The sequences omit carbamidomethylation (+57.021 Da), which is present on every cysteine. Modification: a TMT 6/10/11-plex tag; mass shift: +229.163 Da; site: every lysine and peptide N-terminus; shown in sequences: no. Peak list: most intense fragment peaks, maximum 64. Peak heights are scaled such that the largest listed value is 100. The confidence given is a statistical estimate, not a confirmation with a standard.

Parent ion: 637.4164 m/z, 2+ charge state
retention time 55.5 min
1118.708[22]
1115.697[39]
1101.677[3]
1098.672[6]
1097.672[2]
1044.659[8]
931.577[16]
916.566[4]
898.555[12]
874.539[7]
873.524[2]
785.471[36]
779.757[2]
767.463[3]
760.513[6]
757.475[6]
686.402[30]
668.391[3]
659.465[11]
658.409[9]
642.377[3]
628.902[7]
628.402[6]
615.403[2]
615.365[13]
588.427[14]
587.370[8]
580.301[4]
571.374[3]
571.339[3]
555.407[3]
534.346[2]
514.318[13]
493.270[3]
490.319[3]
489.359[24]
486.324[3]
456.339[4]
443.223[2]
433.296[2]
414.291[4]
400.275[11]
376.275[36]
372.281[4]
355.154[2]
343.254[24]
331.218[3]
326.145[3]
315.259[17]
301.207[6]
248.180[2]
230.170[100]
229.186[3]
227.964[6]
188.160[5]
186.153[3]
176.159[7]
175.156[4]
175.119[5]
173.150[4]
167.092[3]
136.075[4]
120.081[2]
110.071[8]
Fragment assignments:
376.275,y1+
489.359,y2+
588.427,y3+
659.465,y4+
760.513,y5+
931.577,y7+
343.254,b1+
400.275,b2+
514.318,b3+
615.365,b4+
686.402,b5+
785.471,b6+
898.555,b7+
668.391,b5-H2O+
767.463,b6-H2O+
315.259,a1+
372.281,a2+
486.324,a3+
587.370,a4+
658.409,a5+
757.475,a6+
628.902,precursor-NH3++
230.170,cleaved tag
Top candidate: LGNTAVIK, 99%
Mods: only the fixed ones; Precursor error: +0.9 ppm; Matched intensity: 66%; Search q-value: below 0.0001; Protein: Trans-1,2-dihydrobenzene-1,2-diol dehydrogenase (Dmel\CG3609, Q9VQB4); Residues: 235-242; Species: Drosophila melanogaster; Precursor neutral mass: 1272.818 Da

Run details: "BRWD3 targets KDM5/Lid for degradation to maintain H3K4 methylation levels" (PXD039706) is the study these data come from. Biological source: Drosophila melanogaster. Sample details: material: embryos; time: 18-24 h after egg laying; extract: anti-HA immunoprecipitation; mixed conditions: BRWD3-HA IP and Oregon-R control IP, 3 replicates each. For digestion, trypsin was used. Fragmentation by HCD; spectra measured on Orbitrap Fusion.